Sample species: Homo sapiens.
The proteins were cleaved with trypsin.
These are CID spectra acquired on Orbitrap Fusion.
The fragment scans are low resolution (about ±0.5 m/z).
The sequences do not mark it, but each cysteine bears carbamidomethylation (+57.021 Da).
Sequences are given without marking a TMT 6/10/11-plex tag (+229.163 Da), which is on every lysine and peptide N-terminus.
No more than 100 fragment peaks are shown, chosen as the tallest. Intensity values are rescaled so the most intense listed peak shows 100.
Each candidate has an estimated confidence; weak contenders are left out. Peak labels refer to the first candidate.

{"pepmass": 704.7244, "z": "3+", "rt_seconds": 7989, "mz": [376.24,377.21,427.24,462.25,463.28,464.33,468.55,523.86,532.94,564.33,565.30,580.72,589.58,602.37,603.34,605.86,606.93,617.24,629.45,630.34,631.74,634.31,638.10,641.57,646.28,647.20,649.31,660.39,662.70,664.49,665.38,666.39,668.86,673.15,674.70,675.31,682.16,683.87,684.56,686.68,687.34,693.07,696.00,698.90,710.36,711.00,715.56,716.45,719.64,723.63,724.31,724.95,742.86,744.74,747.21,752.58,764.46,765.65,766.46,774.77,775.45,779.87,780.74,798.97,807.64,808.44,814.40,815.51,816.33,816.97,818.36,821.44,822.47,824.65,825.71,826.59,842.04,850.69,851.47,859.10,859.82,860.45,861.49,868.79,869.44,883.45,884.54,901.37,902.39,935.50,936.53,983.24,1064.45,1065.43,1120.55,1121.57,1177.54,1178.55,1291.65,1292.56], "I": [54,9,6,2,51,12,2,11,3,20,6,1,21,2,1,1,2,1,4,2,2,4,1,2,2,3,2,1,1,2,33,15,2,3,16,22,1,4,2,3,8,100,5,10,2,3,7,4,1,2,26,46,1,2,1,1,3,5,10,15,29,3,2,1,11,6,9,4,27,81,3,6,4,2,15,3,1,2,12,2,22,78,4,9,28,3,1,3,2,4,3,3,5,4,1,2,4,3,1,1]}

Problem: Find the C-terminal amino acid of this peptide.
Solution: Lysine, written K.

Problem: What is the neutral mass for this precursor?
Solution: It comes to 2111.151 Da, via (m/z − 1.00728) × 3.

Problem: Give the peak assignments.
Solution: 376.24 = y1; 463.28 = y2; 564.33 = y3; 665.38 = y4; 764.46 = y5; 821.44 = y6; 935.50 = y7; 602.37 = b3; 814.40 = b5; 901.37 = b6; 1064.45 = b7; 532.94 = b7^2; 1177.54 = b8; 589.58 = b8^2; 675.31 = b10^2; 724.31 = b11^2; 774.77 = b12^2; 825.71 = b13^2; 883.45 = b6-H2O; 523.86 = b7-H2O^2; 816.33 = b13-H2O^2; 859.82 = b14-H2O^2; 868.79 = b14^2 or y14-H2O^2; 698.90 = precursor-H2O^3; 377.21 = y1+i; 464.33 = y2+i; 565.30 = y3+i; 666.39 = y4+i; 815.51 = b5+i; 822.47 = y6+i; 884.54 = b6-H2O+i; 902.39 = b6+i; 936.53 = y7+i; 1065.43 = b7+i; 1178.55 = b8+i

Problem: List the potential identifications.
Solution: EDQVLSYINGVTTSK (secure, 99%)

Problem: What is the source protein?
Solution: Endothelial cell-selective adhesion molecule (ESAM, Q96AP7), residues 81 to 95.

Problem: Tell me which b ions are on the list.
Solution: b3, b5, b6, b7, b8, b10, b11, b12 and b13.

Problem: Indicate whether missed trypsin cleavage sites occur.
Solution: Zero.